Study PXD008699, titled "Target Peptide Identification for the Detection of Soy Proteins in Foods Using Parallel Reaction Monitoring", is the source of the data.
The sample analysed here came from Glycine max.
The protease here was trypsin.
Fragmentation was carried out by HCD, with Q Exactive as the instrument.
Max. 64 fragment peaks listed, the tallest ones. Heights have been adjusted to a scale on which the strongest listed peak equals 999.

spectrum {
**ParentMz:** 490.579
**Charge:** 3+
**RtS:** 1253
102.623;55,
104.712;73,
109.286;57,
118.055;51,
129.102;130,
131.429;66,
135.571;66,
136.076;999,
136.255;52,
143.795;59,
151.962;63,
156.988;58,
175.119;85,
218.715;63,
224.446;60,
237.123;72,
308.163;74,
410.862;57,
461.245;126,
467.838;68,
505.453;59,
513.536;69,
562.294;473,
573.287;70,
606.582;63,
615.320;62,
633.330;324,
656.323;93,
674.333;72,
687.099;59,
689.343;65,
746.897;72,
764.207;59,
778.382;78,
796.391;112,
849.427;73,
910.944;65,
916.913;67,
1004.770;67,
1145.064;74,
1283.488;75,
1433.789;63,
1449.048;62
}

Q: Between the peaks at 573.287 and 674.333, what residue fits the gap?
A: The distance between the peaks is 101.046, which fits the residue mass of threonine (T), 101.048.

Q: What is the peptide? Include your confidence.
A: SKEDITYATSQAR
Confidence: 98%

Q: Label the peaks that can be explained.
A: {"y(1)+": 175.119, "y(4)+": 461.245, "y(5)+": 562.294, "y(6)+": 633.330, "y(7)+": 796.391, "b(5)+": 573.287, "b(6)+": 674.333, "y(6)-H2O+": 615.320, "y(6)-H2O++": 308.163, "y(7)-H2O+": 778.382, "b(6)-H2O+": 656.323, "immonium Y": 136.076}

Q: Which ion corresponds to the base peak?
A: The m/z 136.076 peak is immonium Y, meaning the immonium ion of tyrosine.